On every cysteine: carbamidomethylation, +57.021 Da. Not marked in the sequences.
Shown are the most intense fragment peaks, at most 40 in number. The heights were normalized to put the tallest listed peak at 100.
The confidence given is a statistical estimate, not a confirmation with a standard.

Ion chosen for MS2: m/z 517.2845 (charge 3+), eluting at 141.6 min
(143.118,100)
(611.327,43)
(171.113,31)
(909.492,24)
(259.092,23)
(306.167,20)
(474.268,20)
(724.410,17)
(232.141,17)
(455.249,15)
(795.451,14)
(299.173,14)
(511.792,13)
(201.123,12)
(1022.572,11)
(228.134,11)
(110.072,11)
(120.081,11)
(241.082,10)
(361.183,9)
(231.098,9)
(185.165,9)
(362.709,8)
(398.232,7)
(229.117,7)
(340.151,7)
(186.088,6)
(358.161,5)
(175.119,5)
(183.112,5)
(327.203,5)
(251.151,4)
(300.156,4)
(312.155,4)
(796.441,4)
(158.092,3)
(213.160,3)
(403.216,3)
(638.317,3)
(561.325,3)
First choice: GLEEVLNAIHLEGR
Estimated probability: 0.99
PTMs: none | Chemical formula: C67H112N20O22 | Calculated mass: 1548.8260 Da | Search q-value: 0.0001 | Protein match: E3 ubiquitin-protein ligase hecd-1 (hecd-1, V6CLA2) | Species: Caenorhabditis elegans | Order not fixed by the main ion series: G1-L2
Peak annotations: imm H (110.072); a2 (143.118); y1-NH3 (158.092); b2 (171.113); y1 (175.119); internal-VL-CO (185.165); internal-NA (186.088); internal-EV-CO (201.123); internal-VL (213.160); internal-LN (228.134); internal-EV (229.117); internal-EE-CO (231.098); y2 (232.141); internal-EE-H2O (241.082); internal-IH (251.151); internal-EE (259.092); internal-LNA (299.173); b3 (300.156); y5(2+) (306.167); internal-VLN (327.203); internal-EEV-H2O (340.151); internal-EEV (358.161); y3 (361.183); y6(2+) (362.709); y7(2+) (398.232); y8(2+) (455.249); y4 (474.268); y9(2+) (511.792); y10(2+) (561.325); y5 (611.327); y6 (724.410); y7 (795.451); y8 (909.492); y9 (1022.572)

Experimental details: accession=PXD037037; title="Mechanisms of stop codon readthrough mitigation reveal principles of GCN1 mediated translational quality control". The study covers Caenorhabditis elegans and Homo sapiens. Proteolysis was carried out with trypsin. Fragmentation: HCD; instrument: Q Exactive HF.